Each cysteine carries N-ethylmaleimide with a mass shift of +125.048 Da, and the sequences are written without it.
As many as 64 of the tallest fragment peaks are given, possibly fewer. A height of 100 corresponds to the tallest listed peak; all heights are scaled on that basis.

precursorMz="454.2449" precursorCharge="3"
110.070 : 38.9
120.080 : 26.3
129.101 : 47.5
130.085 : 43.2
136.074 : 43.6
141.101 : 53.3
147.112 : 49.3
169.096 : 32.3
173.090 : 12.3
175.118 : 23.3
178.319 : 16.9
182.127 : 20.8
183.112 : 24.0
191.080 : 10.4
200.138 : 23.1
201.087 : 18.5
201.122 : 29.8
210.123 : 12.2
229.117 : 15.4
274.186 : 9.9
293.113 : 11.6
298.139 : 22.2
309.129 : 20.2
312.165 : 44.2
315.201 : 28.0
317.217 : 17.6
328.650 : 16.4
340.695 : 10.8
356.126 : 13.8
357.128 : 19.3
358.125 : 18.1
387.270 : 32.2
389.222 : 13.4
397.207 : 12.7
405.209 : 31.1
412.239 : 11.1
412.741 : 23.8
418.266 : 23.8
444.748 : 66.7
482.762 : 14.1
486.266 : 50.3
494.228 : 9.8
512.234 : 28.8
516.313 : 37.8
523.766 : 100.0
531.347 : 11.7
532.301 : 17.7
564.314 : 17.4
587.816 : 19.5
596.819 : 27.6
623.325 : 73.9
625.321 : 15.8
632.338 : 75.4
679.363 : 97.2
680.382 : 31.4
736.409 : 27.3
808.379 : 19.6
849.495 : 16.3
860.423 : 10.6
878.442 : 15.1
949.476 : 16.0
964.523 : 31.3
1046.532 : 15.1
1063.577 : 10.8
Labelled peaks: 147.112 y1 +K, 315.201 y3 +PA, 486.266 y5 +GN, 623.325 y6 +H, 312.165 y6(2+), 736.409 y7 +L, 849.495 y8 +L, 964.523 y9 +D, 482.762 y9(2+), 1063.577 y10 +V, 532.301 y10(2+), 596.819 y11(2+) +E, 632.338 y12(2+) +A, 169.096 b2 +PA, 298.139 b3 +E, 397.207 b4 +V, 512.234 b5 +D, 625.321 b6 +L, 1046.532 b10, 523.766 b10(2+), 129.101 y1-H2O, 130.085 y1-NH3, 200.138 y2-H2O, 201.122 y2-NH3, 587.816 y11-H2O(2+), 494.228 b5-H2O, 141.101 a2, 173.090 int. AE-CO, 201.087 int. AE, 229.117 int. EV, 309.129 int. HGN, 110.070 immonium H
Assignment: PAEVDLLHGNPAK 99%
Molecular formula: C60H97N17O19 | Precursor error: -1.3 ppm | Explained intensity: 58% | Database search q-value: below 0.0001 | Neutral mass: 1359.713 Da

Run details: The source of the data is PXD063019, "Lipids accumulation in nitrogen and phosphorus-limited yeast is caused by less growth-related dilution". Species in the dataset: Yarrowia lipolytica and Rhodotorula toruloides. Cryomilled cells lysed in SDS, reduced, NEM-alkylated, methanol-chloroform precipitated, UPS2 spiked, LysC/trypsin digested, medium-pH reverse-phase fractionated into 24 fractions; label-free DDA on nLC-1200 with Orbitrap Fusion Lumos, 90-min gradient. Experimental condition: strain: IFO0880; material: cells; method: label-free data-dependent acquisition, Orbitrap Fusion Lumos. Peptides were produced with trypsin as the protease. Tandem mass spectra were obtained by HCD.